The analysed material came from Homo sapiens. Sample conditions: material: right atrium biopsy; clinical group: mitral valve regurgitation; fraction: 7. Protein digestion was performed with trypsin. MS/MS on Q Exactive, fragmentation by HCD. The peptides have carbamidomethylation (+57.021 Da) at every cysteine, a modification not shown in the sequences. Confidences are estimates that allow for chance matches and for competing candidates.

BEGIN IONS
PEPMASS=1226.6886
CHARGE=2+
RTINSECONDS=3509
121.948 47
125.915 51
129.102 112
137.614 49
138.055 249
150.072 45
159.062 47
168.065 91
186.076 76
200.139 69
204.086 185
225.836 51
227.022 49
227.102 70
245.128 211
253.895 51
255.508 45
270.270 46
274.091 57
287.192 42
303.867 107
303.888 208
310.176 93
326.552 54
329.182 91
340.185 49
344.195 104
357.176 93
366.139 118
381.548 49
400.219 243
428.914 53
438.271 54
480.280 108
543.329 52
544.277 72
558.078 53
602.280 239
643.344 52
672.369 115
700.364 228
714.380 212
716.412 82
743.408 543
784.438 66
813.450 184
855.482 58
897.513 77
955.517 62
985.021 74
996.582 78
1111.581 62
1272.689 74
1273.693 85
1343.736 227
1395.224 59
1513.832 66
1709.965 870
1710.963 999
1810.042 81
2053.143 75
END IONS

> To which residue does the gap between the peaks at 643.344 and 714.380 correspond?
Subtraction gives 71.036, which matches the residue mass of alanine (A) (71.037).

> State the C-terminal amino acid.
Lysine, i.e. K.

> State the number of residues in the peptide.
Residue count: 24.

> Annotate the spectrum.
y2 +YK at 310.176; y4 +GL at 480.280; y5 +Y at 643.344; y6 +A at 714.380; y7 +V at 813.450; y12 at 1272.689; y13 +A at 1343.736; y13++ at 672.369; y15 +GI at 1513.832; y17 +PV at 1709.965; y17++ at 855.482; y20 +PFV at 2053.143; b2 +AK at 200.139; b3 +E at 329.182; b4 +A at 400.219; b7 +PFV at 743.408; b19 at 1810.042; y1-H2O at 129.102; PFV internal at 344.195; PVGIA internal at 438.271; y12 isotope at 1273.693; y17 isotope at 1710.963

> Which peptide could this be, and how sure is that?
{"AKEAPFVPVGIAGFAAIVAYGLYK": "99%"}

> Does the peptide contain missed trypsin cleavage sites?
Missed sites: 1, after K2.

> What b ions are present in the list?
b2, b3, b4, b7 and b19.